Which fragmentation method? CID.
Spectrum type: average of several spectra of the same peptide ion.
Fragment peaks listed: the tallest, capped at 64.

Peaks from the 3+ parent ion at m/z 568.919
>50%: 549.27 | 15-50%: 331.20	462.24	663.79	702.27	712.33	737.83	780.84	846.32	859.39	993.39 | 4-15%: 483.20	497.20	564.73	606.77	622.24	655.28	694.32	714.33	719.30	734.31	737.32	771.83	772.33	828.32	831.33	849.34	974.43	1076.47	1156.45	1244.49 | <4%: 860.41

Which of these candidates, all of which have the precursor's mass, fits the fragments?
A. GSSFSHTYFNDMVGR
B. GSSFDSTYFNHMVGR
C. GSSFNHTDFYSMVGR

C fits best. Ion matches (b and y): 7 for A, 7 for B and 14 for C.

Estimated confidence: 99%
Assigned peaks:
m/z 549.27: y5
m/z 780.84: y13^2
m/z 993.39: b9
m/z 712.33: y6
m/z 462.24: y4
m/z 331.20: y3
m/z 859.39: y7
m/z 846.32: b8
m/z 663.79: y11^2
m/z 655.28: y11-NH3^2
m/z 772.33: y13-NH3^2
m/z 606.77: y10^2
m/z 1156.45: b10
m/z 828.32: b8-H2O
m/z 497.20: b9^2
m/z 622.24: b11^2
m/z 771.83: y13-H2O^2
m/z 694.32: y6-H2O
m/z 974.43: y8